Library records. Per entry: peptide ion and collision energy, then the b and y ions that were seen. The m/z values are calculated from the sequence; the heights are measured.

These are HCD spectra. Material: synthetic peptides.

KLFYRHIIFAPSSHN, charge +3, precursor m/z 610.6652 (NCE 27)
536.327 999 b8++;
541.237 916 y5+;
794.905 916 y13++;
479.785 874 b7++;
851.447 666 y14++;
645.380 604 b10++;
759.342 583 y7+;
133.061 500 y1+;
609.861 333 b9++;
612.274 312 y6+;
780.938 270 b13++;
872.426 250 y8+;
270.120 208 y2+;
721.370 208 y12++;
849.467 146 b14++;
242.186 125 b2+;
271.122 104 y5++;
423.243 104 b6++;
845.478 104 b6+;
357.152 83 y3+;
693.906 62 b11++;
737.422 62 b12++;
958.562 62 b7+

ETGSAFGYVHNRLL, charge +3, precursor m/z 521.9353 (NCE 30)
559.809 999 y9++;
486.275 649 y8++;
595.327 549 y10++;
652.389 440 y5+;
667.354 440 y12++;
515.330 240 y4+;
751.457 210 y6+;
638.844 200 y11++;
971.542 170 y8+;
326.698 160 y5++;
376.232 120 y6++;
457.764 90 y7++;
231.098 70 b2+;
401.287 60 y3+;
914.521 60 y7+;
132.102 50 y1+;
717.878 50 y13++;
1118.611 40 y9+;
245.186 10 y2+

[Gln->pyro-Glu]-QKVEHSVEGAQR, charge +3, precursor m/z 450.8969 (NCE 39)
560.279 999 y5+;
431.236 919 y4+;
746.379 470 y7+;
175.119 370 y1+;
659.347 340 y6+;
240.134 280 b2+;
303.156 280 b5++;
605.304 210 b5+;
692.336 150 b6+;
339.203 140 b3+;
346.672 130 b6++;
468.245 120 b4+;
374.215 110 y3+;
442.223 110 y8++;
883.438 50 y8+;
330.177 40 y6++;
489.238 40 b9++;
280.643 30 y5++;
396.206 30 b7++;
506.744 20 y9++;
791.405 20 b7+;
1012.481 20 y9+

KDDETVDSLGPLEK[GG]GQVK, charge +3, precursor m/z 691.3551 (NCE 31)
506.793 999 y8++;
535.304 599 y9++;
1069.600 589 y9+;
1012.579 529 y8+;
802.442 500 y6+;
890.374 470 b8+;
1060.479 380 b10+;
673.399 320 y5+;
431.261 290 y4+;
915.526 270 y7+;
1003.458 210 b9+;
688.315 190 b6+;
147.113 170 y1+;
246.181 100 y2+;
589.246 100 b5+;
445.691 80 b8++;
244.129 50 b2+;
359.156 50 b3+;
488.199 50 b4+;
530.743 50 b10++;
635.362 50 y11++;
972.481 50 y17++;
591.846 40 y10++;
337.203 30 y5++;
344.661 30 b6++;
821.402 30 b14++;
914.968 30 y16++;
963.476 30 b17++;
402.175 20 b7++;
502.233 20 b9++;
1270.616 20 b12+

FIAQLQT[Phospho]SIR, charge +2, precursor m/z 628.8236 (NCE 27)
996.487 999 y8+;
261.160 480 b2+;
797.392 390 y6+;
498.747 200 y8++;
332.197 130 b3+;
684.308 130 y5+;
460.255 100 b4+;
375.235 90 y3+;
175.119 80 y1+;
555.289 60 y9++;
573.340 60 b5+;
925.450 60 y7+;
556.249 50 y4+;
463.229 40 y7++;
288.203 20 y2+;
399.199 20 y6++;
701.398 20 b6+

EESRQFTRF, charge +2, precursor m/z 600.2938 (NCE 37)
471.251 999 y7++;
517.754 740 b8++;
698.362 407 y5+;
570.303 333 y4+;
423.235 296 y3+;
535.773 222 y8++;
166.086 148 y1+;
502.226 148 b4+;
878.400 148 b7+;
259.092 111 b2+;
322.187 111 y2+;
630.284 111 b5+

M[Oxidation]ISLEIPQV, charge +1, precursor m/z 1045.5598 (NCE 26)
590.285 999 b5+;
703.370 779 b6+;
343.198 699 y3+;
456.282 160 y4+;
261.127 150 b2+;
348.159 90 b3+;
461.243 80 b4+;
246.145 20 y2+;
585.324 20 y5+;
928.481 20 b8+;
785.440 10 y7+;
800.422 10 b7+

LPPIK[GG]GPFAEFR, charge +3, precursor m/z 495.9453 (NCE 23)
638.346 999 y10++;
211.144 160 b2+;
686.872 150 y11++;
522.267 100 y4+;
383.698 50 y6++;
451.230 50 y3+;
669.336 40 y5+;
823.410 40 y7+;
533.277 30 y8++;
720.440 30 b6+;
322.187 20 y2+;
332.213 20 b5++;
409.250 20 b7++;
421.281 20 b4+;
482.784 20 b8++;
589.819 20 y9++;
663.419 20 b5+;
766.388 20 y6+

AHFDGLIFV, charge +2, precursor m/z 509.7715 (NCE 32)
641.304 999 b6+;
265.155 599 y2+;
754.388 599 b7+;
118.086 200 y1+;
209.103 160 b2+;
528.220 150 b5+;
356.172 110 b3+;
901.457 70 b8+;
471.199 60 b4+

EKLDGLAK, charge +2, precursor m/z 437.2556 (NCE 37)
147.113 999 y1+;
616.366 509 y6+;
218.150 480 y2+;
388.255 290 y4+;
503.282 270 y5+;
371.229 210 b3+;
258.145 160 b2+

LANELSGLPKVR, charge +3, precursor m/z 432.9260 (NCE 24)
556.825 999 y10++;
592.343 739 y11++;
756.473 360 y7+;
499.335 300 y4+;
185.128 250 b2+;
435.282 250 y8++;
499.803 170 y9++;
669.441 150 y6+;
869.557 150 y8+;
378.740 120 y7++;
250.171 60 y4++;
175.119 30 y1+;
299.171 30 b3+;
428.214 30 b4+;
612.419 30 y5+;
335.224 20 y6++;
685.352 20 b7+;
998.599 20 y9+;
402.282 10 y3+

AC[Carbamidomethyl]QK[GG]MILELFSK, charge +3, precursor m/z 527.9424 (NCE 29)
736.424 999 y6+;
623.340 619 y5+;
733.312 549 b5+;
849.508 340 y7+;
494.297 320 y4+;
232.075 220 b2+;
846.396 220 b6+;
147.113 200 y1+;
381.213 190 y3+;
234.145 140 y2+;
602.271 130 b4+;
980.549 100 y8+;
368.716 80 y6++;
360.134 70 b3+;
367.160 50 b5++;
423.702 50 b6++